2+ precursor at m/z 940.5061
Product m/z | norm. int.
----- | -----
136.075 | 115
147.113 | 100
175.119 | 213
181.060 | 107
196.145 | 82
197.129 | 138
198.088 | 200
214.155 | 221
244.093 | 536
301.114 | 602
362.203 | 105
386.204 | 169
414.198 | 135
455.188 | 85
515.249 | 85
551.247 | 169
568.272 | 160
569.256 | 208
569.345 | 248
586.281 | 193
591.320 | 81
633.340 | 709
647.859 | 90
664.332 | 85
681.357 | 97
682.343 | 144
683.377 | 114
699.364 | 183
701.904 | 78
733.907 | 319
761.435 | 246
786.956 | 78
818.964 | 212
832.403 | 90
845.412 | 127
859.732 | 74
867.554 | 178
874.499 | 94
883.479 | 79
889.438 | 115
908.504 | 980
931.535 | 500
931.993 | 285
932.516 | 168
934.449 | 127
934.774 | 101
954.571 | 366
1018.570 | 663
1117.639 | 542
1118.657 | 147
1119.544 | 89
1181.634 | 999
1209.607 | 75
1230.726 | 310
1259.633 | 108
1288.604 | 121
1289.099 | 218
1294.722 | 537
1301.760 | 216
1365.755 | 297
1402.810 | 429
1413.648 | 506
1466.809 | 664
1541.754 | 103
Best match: NEGITALYSGLKPTM(ox)IR, probability 99%
Elemental formula: C82H138N22O26S; Precursor error: +5.5 ppm; Explained intensity: 75%; Cleavages seen: 12 of 16; Protein match: Mitochondrial ornithine transporter 1 (SLC25A15, Q9Y619); Position in protein: 259-275; Observed mass: 1878.998 Da; Residues whose order the peaks leave open: G10-L11, P13-I16
Annotation: imm Y at 136.075, y1 at 175.119, b2 at 244.093, b3 at 301.114, a4 at 386.204, b4 at 414.198, b5 at 515.249, b6-18 at 568.272, b6-17 at 569.256, b6 at 586.281, y10^2 at 591.320, y5 at 633.340, y11^2 at 647.859, b7-18 at 681.357, b7-17 at 682.343, y12^2 at 683.377, b7 at 699.364, y13-64^2 at 701.904, y13^2 at 733.907, y6 at 761.435, y15-64^2 at 786.956, y15^2 at 818.964, b8-17 at 845.412, y16^2 at 883.479, precursor-64^2 at 908.504, y8 at 931.535, precursor-17^2 at 931.993, y9-64 at 954.571, y9 at 1018.570, y10-64 at 1117.639, y10 at 1181.634, y11-64 at 1230.726, y11 at 1294.722, y12-64 at 1301.760, y12 at 1365.755, y13-64 at 1402.810, y13 at 1466.809

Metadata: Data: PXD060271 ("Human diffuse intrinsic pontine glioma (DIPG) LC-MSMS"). Species of origin: Homo sapiens. Protease: trypsin. MS2 spectra: HCD, acquired on Q Exactive HF.